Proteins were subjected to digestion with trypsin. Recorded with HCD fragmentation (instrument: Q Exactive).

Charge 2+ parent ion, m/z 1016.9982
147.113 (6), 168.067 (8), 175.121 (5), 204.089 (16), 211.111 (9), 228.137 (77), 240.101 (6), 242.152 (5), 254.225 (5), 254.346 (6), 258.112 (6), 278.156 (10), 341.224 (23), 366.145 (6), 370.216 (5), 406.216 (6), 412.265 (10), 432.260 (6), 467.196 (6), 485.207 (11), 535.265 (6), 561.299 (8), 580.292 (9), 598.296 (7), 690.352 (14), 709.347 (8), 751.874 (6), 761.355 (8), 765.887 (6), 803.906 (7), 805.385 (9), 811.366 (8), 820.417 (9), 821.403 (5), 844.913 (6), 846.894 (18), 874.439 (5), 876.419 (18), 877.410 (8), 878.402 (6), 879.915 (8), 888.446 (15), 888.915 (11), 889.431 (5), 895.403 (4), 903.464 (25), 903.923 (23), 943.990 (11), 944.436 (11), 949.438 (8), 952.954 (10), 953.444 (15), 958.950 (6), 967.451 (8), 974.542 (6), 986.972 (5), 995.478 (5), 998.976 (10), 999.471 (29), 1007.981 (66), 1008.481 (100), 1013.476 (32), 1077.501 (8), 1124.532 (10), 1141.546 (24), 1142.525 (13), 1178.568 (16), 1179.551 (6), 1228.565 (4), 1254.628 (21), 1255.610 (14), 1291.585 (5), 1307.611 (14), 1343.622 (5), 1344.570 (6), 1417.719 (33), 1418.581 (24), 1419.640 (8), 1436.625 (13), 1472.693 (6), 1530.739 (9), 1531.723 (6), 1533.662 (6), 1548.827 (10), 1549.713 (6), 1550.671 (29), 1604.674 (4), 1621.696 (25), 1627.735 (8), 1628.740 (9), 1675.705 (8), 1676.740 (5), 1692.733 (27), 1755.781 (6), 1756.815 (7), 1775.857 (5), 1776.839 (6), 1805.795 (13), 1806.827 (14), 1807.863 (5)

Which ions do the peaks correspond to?
147.11 (y1+ +K), 278.16 (y2+ +M), 406.22 (y3+ +Q), 535.27 (y4+ +E), 949.44 (y7+ +ERE), 1077.50 (y8+ +Q), 1178.57 (y9+ +T), 1307.61 (y10+ +E), 1436.63 (y11+ +E), 1550.67 (y12+ +N), 1621.70 (y13+ +A), 811.37 (y13++), 1692.73 (y14+ +A), 846.89 (y14++), 967.45 (y16++ +QI), 228.14 (b2+ +VQ), 341.22 (b3+ +I), 1627.74 (b14+), 1755.78 (b15+ +Q), 878.40 (b15++), 1533.66 (y12-NH3+), 1604.67 (y13-NH3+), 1675.71 (y14-NH3+), 958.95 (y16-NH3++), 211.11 (b2-NH3+), 709.35 (b7-NH3+), 805.39 (b14-H2O++), 1007.98 (precursor-H2O++), 1008.48 (precursor-NH3++), 242.15 (internal QI), 1628.74 (b14+ iso1)

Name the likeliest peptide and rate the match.
- VQIAANEETQEREEQMK [99%]

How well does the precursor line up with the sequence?
m/z calculated: 1016.9838. Resulting error: +14.1 ppm.

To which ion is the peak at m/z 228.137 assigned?
At m/z 228.137 the ion is b2+, which denotes the first 2 residues (VQ), charge 1+.

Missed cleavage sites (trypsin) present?
1, namely after R12.

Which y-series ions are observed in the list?
y1, y2, y3, y4, y7, y8, y9, y10, y11, y12, y13, y14 and y16.